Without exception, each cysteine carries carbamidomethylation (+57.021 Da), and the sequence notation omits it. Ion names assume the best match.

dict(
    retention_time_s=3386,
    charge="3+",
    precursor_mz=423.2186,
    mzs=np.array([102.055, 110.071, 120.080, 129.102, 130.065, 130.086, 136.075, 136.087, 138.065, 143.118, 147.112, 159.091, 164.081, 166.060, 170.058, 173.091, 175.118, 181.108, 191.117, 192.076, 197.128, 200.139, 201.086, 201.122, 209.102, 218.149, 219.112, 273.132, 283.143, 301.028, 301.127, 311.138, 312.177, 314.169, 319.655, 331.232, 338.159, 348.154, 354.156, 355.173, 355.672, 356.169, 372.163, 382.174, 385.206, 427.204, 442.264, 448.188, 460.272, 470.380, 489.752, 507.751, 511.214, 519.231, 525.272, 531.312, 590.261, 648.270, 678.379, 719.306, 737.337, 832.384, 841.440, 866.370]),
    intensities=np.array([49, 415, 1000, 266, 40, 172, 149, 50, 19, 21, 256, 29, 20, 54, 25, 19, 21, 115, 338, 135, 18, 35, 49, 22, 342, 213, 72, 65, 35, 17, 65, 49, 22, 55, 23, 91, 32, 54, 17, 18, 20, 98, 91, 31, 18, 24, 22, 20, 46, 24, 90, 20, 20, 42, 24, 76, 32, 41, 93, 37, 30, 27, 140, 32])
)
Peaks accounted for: 102.055 [immonium E] | 110.071 [immonium H] | 120.080 [immonium F] | 129.102 [y1-H2O+] | 130.086 [y1-NH3+] | 136.075 [immonium Y] | 147.112 [y1+] | 173.091 [internal AE-CO] | 181.108 [internal AH-CO] | 191.117 [a2+] | 200.139 [y2-H2O+] | 201.086 [internal AE] | 201.122 [y2-NH3+] | 209.102 [internal AH] | 218.149 [y2+] | 219.112 [b2+] | 273.132 [internal HY-CO] | 283.143 [internal YF-CO] | 301.127 [internal HY] | 311.138 [internal YF] | 314.169 [internal AEL] | 331.232 [y3+] | 348.154 [internal FAE] | 356.169 [internal FAH] | 372.163 [internal AHY] | 382.174 [internal YFA] | 385.206 [internal AELA] | 427.204 [b4+] | 442.264 [y4-H2O+] | 460.272 [y4+] | 489.752 [y8++] | 511.214 [internal YFAE] | 519.231 [internal FAHY] | 525.272 [y9++] | 531.312 [y5+] | 678.379 [y6+] | 737.337 [b6+] | 841.440 [y7+]
Call: AFAHYFAELAK (confident)
Modified residues: none | Elemental formula: C62H86N14O15 | Calculated mass: 1266.6397 Da | Error: -4.5 ppm | Explained intensity: 85% | Bond coverage: 9 of 10 | Protein: Putative Peptidase M20 (NITMOv2_4593, A0A0K2GJ51) | Residues: 441-451 | Observed mass: 1266.634 Da | Order taken from the database: A1-F2

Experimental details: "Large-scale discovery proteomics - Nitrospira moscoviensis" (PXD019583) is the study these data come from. The origin of the sample is Nitrospira moscoviensis. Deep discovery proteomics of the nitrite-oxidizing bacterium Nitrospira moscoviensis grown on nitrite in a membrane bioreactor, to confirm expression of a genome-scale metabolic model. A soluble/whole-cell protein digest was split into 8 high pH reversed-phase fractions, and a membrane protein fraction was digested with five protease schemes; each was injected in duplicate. Experimental condition: run type: fraction series; strain: M-1; genome: NZ_CP011801.1; material: cells; medium: NOB mineral salts medium with nitrite; setting: membrane bioreactor, steady state; extract: soluble protein fraction, high pH reversed-phase fractionated; fraction: high pH fraction 6. Digestion of the proteins employed trypsin. The experiment used Q Exactive as its mass spectrometer.